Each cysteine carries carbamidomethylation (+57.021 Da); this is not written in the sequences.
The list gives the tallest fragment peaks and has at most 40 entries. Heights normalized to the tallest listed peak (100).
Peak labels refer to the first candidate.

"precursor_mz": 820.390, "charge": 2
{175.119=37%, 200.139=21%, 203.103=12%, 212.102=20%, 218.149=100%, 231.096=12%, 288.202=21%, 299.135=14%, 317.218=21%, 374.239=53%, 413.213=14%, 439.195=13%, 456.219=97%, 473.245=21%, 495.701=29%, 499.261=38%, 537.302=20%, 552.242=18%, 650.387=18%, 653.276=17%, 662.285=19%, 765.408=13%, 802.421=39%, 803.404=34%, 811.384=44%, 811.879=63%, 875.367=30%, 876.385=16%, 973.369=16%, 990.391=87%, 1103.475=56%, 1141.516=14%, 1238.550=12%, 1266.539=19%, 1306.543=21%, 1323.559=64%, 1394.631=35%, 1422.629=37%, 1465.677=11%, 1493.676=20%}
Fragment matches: 218.15 y2 +AK, 317.22 y3 +V, 374.24 y4 +G, 537.30 y5 +Y, 650.39 y6 +L, 765.41 y7 +D, 1141.52 y10 +TCD, 499.26 b4, 875.37 b7 +TCD, 990.39 b8 +D, 495.70 b8^2, 1103.48 b9 +L, 552.24 b9^2, 1266.54 b10 +Y, 1323.56 b11 +G, 662.29 b11^2, 1422.63 b12 +V, 1493.68 b13 +A, 200.14 y2-H2O, 973.37 b8-NH3, 1306.54 b11-NH3, 653.28 b11-H2O^2, 1238.55 a10, 1394.63 a12, 1465.68 a13, 811.38 p-H2O^2, 811.88 p-NH3^2
Matches:
1. QRVDTCDDLYGVAK 98%
Mods: only the fixed ones
Calculated mass: 1638.7672 Da
Bonds covered: 8 of 13
Protein: Parvulin-like PPIase (SPO2456, Q5LQN2)
Position in protein: 304-317

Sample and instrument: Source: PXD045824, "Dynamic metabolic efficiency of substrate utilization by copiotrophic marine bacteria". Species listed for the study: Alteromonas macleodii and Ruegeria pomeroyi DSS-3. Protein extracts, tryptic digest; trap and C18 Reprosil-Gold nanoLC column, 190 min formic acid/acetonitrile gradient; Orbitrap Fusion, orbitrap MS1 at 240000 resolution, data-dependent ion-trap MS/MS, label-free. Sample conditions: strain: DSS-3; material: cells; medium: acetate. The digesting enzyme was trypsin. The peptides were measured on Orbitrap Fusion.